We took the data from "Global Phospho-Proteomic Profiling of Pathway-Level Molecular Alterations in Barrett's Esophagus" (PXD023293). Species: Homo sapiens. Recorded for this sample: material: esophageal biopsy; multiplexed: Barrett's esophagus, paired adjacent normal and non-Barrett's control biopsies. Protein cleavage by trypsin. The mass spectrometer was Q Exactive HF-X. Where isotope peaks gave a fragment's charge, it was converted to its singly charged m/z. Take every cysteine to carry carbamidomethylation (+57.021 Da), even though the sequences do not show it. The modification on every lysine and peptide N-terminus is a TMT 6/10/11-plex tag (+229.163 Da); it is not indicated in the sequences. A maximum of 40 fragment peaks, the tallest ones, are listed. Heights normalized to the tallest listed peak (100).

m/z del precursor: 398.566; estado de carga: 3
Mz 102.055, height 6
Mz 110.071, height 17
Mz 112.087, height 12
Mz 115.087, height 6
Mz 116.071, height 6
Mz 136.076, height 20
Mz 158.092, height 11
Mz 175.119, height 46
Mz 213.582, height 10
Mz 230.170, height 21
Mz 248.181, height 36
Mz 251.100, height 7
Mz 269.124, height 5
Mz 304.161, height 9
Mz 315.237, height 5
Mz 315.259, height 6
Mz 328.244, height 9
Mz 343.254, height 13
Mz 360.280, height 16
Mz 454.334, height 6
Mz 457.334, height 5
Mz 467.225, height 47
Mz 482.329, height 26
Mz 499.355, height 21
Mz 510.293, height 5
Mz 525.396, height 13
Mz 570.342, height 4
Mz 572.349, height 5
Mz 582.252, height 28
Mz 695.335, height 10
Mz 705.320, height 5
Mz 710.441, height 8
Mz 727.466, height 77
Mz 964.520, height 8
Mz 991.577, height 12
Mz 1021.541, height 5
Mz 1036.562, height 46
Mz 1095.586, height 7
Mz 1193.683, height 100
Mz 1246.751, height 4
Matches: {"LRIDYER": 0.99}
Formula: C50[13C]4H89N14[15N]O15
Calculated monoisotopic mass: 1192.6767 Da
Share of listed intensity explained: 66%
Bond coverage: 6 of 6
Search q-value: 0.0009
Species: Homo sapiens
Measured neutral mass: 1192.676 Da
Residues whose order the peaks leave open: none
Ions assigned: 1193.68 parent, 727.47 b4, 467.23 y3, 175.12 y1, 582.25 y4, 482.33 b2-NH3, 499.36 b2, 230.17 whole tag, 136.08 imm(Y), 343.25 b1, 112.09 imm(R-NH3), 158.09 y1-NH3, 695.34 y5, 304.16 y2, 710.44 b4-NH3, 315.26 a1, 102.06 imm(E), 510.29 b6 2+